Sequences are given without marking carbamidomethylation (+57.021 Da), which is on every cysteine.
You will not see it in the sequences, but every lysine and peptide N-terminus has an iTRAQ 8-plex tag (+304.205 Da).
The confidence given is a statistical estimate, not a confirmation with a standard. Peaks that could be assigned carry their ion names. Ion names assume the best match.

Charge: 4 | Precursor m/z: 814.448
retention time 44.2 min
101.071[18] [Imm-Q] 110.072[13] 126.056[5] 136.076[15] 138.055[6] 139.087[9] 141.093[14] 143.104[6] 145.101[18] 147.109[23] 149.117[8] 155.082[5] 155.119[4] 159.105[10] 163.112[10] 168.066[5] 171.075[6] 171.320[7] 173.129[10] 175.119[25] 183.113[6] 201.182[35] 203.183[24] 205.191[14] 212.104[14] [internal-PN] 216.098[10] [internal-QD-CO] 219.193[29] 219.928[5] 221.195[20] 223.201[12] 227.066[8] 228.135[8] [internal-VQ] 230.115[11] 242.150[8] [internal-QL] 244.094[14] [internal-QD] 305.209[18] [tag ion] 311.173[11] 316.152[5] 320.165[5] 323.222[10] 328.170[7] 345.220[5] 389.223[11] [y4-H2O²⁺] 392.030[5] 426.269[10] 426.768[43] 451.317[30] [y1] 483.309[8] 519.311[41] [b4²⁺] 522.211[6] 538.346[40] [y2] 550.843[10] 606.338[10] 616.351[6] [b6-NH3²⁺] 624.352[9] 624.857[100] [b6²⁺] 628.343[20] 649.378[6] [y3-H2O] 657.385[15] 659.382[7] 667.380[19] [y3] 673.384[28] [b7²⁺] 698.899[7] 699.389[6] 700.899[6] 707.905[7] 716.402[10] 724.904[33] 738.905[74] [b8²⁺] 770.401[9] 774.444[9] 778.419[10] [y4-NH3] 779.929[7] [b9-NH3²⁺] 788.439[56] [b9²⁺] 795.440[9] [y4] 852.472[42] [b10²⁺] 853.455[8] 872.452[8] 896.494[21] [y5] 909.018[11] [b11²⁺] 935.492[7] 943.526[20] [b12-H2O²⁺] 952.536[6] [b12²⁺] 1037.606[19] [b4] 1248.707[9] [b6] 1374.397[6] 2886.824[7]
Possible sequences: {"GNKEPNPMVQLSIQDVTQESK": "99%"}
Elemental formula: C119[13C]21H236N37[15N]3O45S; Theoretical neutral mass: 3253.7745 Da; Explained intensity: 50%

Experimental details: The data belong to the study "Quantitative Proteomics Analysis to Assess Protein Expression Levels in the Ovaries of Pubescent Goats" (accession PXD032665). Sample organism: Capra hircus. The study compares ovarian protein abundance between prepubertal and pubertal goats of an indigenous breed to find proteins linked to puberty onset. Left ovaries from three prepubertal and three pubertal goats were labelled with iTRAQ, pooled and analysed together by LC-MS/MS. Recorded for this sample: strain: Anhui white goat; material: ovary; itraq mix: prepubertal and pubertal ovaries. Protein cleavage by trypsin. Analysis was carried out on Q Exactive HF.